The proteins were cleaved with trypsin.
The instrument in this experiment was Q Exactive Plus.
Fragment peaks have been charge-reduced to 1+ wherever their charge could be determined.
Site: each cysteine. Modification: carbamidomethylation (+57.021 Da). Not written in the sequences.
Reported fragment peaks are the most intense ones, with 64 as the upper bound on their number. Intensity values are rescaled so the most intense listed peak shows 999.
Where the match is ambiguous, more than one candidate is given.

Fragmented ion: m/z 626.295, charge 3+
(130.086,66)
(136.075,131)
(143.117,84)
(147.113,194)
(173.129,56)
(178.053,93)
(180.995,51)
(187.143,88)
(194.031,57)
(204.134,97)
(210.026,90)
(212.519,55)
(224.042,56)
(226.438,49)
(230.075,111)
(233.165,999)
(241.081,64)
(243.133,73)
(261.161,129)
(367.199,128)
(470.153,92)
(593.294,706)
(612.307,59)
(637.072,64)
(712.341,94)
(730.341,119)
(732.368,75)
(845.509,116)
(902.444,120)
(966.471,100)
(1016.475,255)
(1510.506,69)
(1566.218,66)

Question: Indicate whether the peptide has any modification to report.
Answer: No modification to report.

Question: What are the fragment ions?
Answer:
233.165,a2
593.294,y5
1016.475,y9
147.113,y1
136.075,immonium Y
261.161,b2
367.199,y3
902.444,y8
730.341,y6
230.075,int(ND)
204.134,y2
712.341,y6-H2O
243.133,int(IE)
130.086,y1-NH3

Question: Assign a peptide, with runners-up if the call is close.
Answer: FIEENDLNTAHPEYGK (99%)

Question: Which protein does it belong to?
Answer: Alpha/beta hydrolase (SAMN05444388_10474, A0A1M5M7I6), residues 42 to 57.

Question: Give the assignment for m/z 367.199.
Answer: m/z 367.199 is identified as y3, representing the last 3 residues (YGK), charge 1+.

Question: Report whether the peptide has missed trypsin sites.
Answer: There are none.

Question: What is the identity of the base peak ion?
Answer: m/z 233.165 is identified as a2, representing the first 2 residues (FI), charge 1+, minus CO.